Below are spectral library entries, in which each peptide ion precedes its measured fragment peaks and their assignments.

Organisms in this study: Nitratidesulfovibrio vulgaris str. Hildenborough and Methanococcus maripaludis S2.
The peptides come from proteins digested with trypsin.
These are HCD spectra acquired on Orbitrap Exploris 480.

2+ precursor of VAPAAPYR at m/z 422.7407
110.0717,2 129.1030,3 141.1027,21[internal AP-CO] 143.1184,18[a2]
147.1138,4 159.1133,7 169.0978,24[internal AP] 171.1136,11[b2]
171.1497,11 175.1194,8[y1] 183.1132,2 187.1086,5
199.1450,3 200.1401,4 215.1402,2 240.1353,11[internal APA]
323.6537,27 329.6750,17 337.6858,100[y6^2] 365.7128,3
373.2003,3[y7^2] 413.1673,4 418.2108,5[y3-NH3] 432.2468,2
435.2362,29[y3] 478.2094,12 506.2739,46[y4] 512.2385,2
549.2472,14 561.2847,3 577.3115,63[y5] 602.3283,7
646.2991,25 657.3355,2[y6-NH3] 658.3414,15 674.3647,54[y6]
730.4183,2 731.3729,6 745.3826,8 842.4399,2
ID confidence: 99%

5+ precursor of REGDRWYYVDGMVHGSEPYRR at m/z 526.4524
104.0533,9[imm(M)] 110.0717,24[imm(H)] 129.1028,22 136.0760,8[imm(Y)]
157.1343,7 175.1194,8[y1] 244.1666,44 296.1727,17[y4^2]
322.1899,8 334.5036,27[y8^3] 389.2533,10 430.2145,12[y11^3]
432.7215,34[y7^2] 435.2494,100 470.7682,49 501.2514,50[y8^2]
520.9470,19 550.7852,15[y9^2] 553.2754,9 563.7612,9[b8^2]
565.2739,7 584.2831,8 619.3018,9 626.3307,11
664.3430,10 668.8386,14 670.8083,25[b10^2] 697.3712,29
699.3181,32[b11^2] 702.3315,7[y12^2] 725.3813,18 732.4323,21
750.8406,14 764.8388,33[b12^2] 794.3876,10 800.3741,8
810.4539,29 814.3724,13[b13^2] 837.4518,7 869.4920,20
ID confidence: 99%